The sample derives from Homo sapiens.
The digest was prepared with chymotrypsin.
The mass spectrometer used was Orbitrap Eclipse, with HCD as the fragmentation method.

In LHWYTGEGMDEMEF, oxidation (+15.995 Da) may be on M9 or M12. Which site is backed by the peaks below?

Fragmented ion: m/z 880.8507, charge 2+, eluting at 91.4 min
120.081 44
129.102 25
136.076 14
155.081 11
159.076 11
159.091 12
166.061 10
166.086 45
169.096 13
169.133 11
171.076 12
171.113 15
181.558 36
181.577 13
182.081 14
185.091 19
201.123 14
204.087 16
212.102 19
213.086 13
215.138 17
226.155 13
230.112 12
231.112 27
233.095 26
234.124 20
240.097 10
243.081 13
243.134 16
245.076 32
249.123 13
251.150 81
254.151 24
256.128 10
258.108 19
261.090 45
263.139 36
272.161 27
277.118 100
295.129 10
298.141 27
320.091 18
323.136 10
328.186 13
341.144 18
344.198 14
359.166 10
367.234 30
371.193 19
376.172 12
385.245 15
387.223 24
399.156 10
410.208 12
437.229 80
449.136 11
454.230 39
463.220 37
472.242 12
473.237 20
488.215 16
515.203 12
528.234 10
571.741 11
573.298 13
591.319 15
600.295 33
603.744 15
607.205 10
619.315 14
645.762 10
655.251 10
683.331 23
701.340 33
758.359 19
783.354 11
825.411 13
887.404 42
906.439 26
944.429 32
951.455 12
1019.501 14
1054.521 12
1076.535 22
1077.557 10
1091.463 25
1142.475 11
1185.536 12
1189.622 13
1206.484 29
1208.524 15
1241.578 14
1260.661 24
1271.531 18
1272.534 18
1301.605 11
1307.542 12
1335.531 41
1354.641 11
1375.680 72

Placement on M9 fits b9 at 1091.463, b10 at 1206.484 and b11 at 1335.531; placement on M12 does not. It is on M9, making the peptide LHWYTGEGM[Oxidation]DEMEF.

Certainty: 99%
Labelled peaks: {"166.09": "y1", "295.13": "y2", "251.15": "b2", "437.23": "b3", "600.30": "b4", "701.34": "b5", "758.36": "b6", "887.40": "b7", "944.43": "b8", "1091.46": "b9", "1206.48": "b10", "603.74": "b10++", "1335.53": "b11", "277.12": "y2-H2O", "683.33": "b5-H2O", "1271.53": "b11-CH4SO", "1307.54": "a11", "320.09": "int. GM[Oxidation]D", "449.14": "int. EGM[Oxidation]D", "120.08": "Imm-F", "136.08": "Imm-Y", "159.09": "Imm-W", "1272.53": "b11-CH4SO M+1"}